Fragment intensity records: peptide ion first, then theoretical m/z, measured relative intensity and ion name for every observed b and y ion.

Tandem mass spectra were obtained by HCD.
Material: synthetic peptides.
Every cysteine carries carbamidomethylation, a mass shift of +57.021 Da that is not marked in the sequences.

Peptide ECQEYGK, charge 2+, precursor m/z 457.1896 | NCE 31
784.3294 13 y6
624.2988 52 y5
496.2402 45 y4
418.1391 3 b3
392.6683 10 y6++
367.1976 84 y3
290.0805 7 b2
204.1343 100 y2
147.1128 24 y1

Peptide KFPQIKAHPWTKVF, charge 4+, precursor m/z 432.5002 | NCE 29
777.4294 3 y6
731.9195 2 b12++
726.4115 1 y12++
680.3766 7 y5
677.8851 2 y11++
667.8720 3 b11++
617.3482 1 b10++
614.3661 3 b5
613.8558 3 y10++
557.3138 4 y9++
533.6329 20 y13+++
521.3049 4 b13+++
501.2820 2 b4
494.2973 10 y4
493.2664 1 y8++
488.2821 2 b12+++
484.6101 28 y12+++
475.7822 29 b8++
452.2592 1 y11+++
411.9012 1 b10+++
409.5730 1 y10+++
393.2496 1 y3
389.2183 100 y6++
373.2234 1 b3
317.5239 2 b8+++
276.1707 6 b2
265.1547 3 y2
166.0863 23 y1

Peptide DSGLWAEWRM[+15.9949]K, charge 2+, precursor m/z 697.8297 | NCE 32
1248.5466 1 b10
1192.5931 4 y9
1135.5717 4 y8
1101.5112 7 b9
1022.4877 85 y7
945.4101 1 b8
836.4083 100 y6
765.3712 46 y5
759.3308 6 b7
640.3162 16 y10++
636.3286 45 y4
630.2882 14 b6
596.8002 19 y9++
568.2895 12 y8++
559.2511 25 b5
511.7475 46 y7++
450.2493 13 y3
418.7078 5 y6++
383.1892 2 y5++
373.1718 47 b4
294.1482 7 y2
260.0877 93 b3
203.0663 11 b2
147.1128 4 y1

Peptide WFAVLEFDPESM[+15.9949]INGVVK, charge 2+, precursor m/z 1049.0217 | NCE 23
1593.7828 24 y14
1581.7294 2 b13
1480.6989 34 y13
1351.6562 49 y12
1234.5779 2 b10
1204.5878 59 y11
1089.5609 100 y10
1008.4825 67 b8
955.9821 2 y17++
893.4556 30 b7
882.4478 13 y16++
863.4655 10 y8
846.9293 7 y15++
797.3951 4 y14++
776.4335 4 y7
746.3872 43 b6
676.3317 2 y12++
629.3981 7 y6
617.3446 32 b5
516.3140 15 y5
504.2605 45 b4
405.1921 52 b3
402.2711 8 y4
345.2496 1 y3
334.1550 18 b2
246.1812 22 y2
147.1128 11 y1